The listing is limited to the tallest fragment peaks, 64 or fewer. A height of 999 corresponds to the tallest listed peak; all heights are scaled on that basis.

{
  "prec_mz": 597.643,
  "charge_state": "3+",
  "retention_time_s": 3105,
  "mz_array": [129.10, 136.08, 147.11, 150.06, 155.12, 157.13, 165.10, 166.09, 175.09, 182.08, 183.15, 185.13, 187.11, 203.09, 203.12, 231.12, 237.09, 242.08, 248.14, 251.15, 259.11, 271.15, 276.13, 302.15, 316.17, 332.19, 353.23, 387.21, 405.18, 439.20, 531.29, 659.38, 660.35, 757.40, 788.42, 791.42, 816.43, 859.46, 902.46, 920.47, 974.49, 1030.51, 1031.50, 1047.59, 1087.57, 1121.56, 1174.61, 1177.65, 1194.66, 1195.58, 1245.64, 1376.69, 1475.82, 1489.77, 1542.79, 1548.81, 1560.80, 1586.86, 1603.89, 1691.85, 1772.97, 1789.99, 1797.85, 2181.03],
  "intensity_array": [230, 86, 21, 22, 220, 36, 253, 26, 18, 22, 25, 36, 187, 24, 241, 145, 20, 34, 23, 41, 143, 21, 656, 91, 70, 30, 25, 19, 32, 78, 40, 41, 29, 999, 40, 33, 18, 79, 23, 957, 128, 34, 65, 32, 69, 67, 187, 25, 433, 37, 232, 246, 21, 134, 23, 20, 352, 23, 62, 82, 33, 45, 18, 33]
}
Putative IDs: {"VMALMASLDAEKAQGQK": "very high, 99%"}
Mods: none
Matched intensity: 33%
Cleavages seen: 14 of 16
From protein: Bone marrow stromal antigen 2 (BST2, Q10589)
Protein positions: 95-111
Organism: Homo sapiens
Precursor neutral mass: 1789.907 Da
Order not fixed by the main ion series: A13-Q14, G15-Q16
Peaks accounted for: 1560.80 -> y15, 1376.69 -> y13, 203.12 -> a2, 1245.64 -> y12, 129.10 -> y1-H2O, 1174.61 -> y11, 231.12 -> b2, 1489.77 -> y14, 974.49 -> y9, 302.15 -> b3, 1691.85 -> y16, 859.46 -> y8, 316.17 -> int. MAL, 1087.57 -> y10, 659.38 -> y6, 531.29 -> y5, 788.42 -> y7, 332.19 -> y3, 1542.79 -> y15-H2O, 147.11 -> y1, 387.21 -> int. ALMA
Likely co-fragmented peptide: KIDFLTKQMEKIQPA, charge 3, m/z 597.34; its peaks: 187.11 -> y2, 816.43 -> y7, 1475.82 -> b12, 1548.81 -> y13, 1603.89 -> b13

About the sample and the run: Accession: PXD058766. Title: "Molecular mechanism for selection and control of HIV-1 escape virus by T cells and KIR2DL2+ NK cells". The study's record names Homo sapiens and Human immunodeficiency virus 1. Experimental condition: strain: CD4.221-C*12:02; material: B lymphoblastoid cells; treatment: HIV-1 NL4-3 PolV472A infection; genotype: virus Pol V472A mutant; time: 3 days post infection; extract: HLA class I peptides (W6/32 immunoprecipitation); fraction: odd fraction pool. Digestion protocol: none (no protease). The peptides were measured on Q Exactive HF.